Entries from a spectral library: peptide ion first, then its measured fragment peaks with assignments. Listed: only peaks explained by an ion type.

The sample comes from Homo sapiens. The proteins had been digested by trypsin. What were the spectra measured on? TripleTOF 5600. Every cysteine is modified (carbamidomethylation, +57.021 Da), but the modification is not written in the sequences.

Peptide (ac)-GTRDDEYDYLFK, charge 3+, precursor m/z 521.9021
86.0963	100	imm. L/I
120.0811	50	imm. F
129.0999	61	y1-H2O
136.0720	75	imm. Y
294.1765	34	y2
407.2624	25	y3
442.1595	29	YDY internal
454.2120	26	b4-H2O
472.2116	34	b4
555.2400	54	YDYL internal
570.3265	56	y4
587.2430	54	b5
685.3564	85	y5
716.2909	85	b6
848.4080	30	y6
Confidence: 99%

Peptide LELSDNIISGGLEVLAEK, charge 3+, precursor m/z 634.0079
86.0946	56	imm. L/I
243.1388	14	b2
347.1947	24	y3
460.2855	14	y4
559.3430	21	y5
644.3295	12	a6
654.2993	23	b6-H2O
671.3532	12	y6-NH3
672.3347	51	b6
688.4014	43	y6
757.4183	11	a7
768.3860	27	b7-NH3
785.3970	38	b7
801.4667	21	y7
858.4992	32	y8
915.5086	69	y9
984.5483	12	y10-H2O
1002.5612	100	y10
1115.6431	37	y11
Confidence: 99%

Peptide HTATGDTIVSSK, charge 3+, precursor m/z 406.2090
86.0975	22	imm. L/I
215.1388	7	TI internal
234.1410	17	y2
239.1155	20	b2
303.1700	8	y3-H2O
317.6954	10	y6 2+
321.1713	18	y3
400.2137	15	prec-H2O 3+
400.5338	10	prec-NH3 3+
402.2373	18	y4-H2O
411.2032	14	b4
420.2479	100	y4
468.2253	21	b5
533.3408	10	y5
565.2264	16	b6-H2O
583.2589	25	b6
634.3727	16	y6
656.3008	7	a7
666.2878	43	b7-H2O
684.2850	46	b7
797.3839	6	b8
Confidence: 99%